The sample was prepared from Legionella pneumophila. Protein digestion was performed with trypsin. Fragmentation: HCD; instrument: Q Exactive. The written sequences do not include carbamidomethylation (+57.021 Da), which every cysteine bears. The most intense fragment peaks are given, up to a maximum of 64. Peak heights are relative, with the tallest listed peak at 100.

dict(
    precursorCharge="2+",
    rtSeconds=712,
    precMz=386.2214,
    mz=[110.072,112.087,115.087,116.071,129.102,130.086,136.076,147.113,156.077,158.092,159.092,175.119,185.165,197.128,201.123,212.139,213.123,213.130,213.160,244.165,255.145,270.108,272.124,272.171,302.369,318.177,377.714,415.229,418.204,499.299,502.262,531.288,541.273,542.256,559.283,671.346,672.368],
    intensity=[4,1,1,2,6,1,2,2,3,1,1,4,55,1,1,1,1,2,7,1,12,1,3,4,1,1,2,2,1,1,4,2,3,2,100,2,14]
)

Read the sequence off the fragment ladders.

A precursor at m/z 386.2214 with charge 2+ means a neutral mass of 770.428 Da.

Stepping through the y ions from the C-terminus, beginning from water plus a proton (19.018):
y1 175.119: +156.101 = R
y2 272.171: +97.052 = P
y3 415.229: +143.058 = E(+14.02)
y4 502.262: +87.033 = S
y5 559.283: +57.021 = G
y6 672.368: +113.085 = L/I
What is left from the last y ion to MH+: 99.07 = V

Result: VIGSE(me)PR, 770.429 Da (calculated). The masses do not tell L from I, so that choice is not read from the ladders.

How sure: strong, 90%
Peak assignments: y1 +R at 175.119 | y2 +P at 272.171 | y3 +E(me) at 415.229 | y4 +S at 502.262 | y5 +G at 559.283 | y6 +I at 672.368 | b2 +VI at 213.160 | y1-NH3 at 158.092 | y2-NH3 at 255.145 | y5-H2O at 541.273 | y5-NH3 at 542.256 | a2 at 185.165 | immonium R-NH3 at 112.087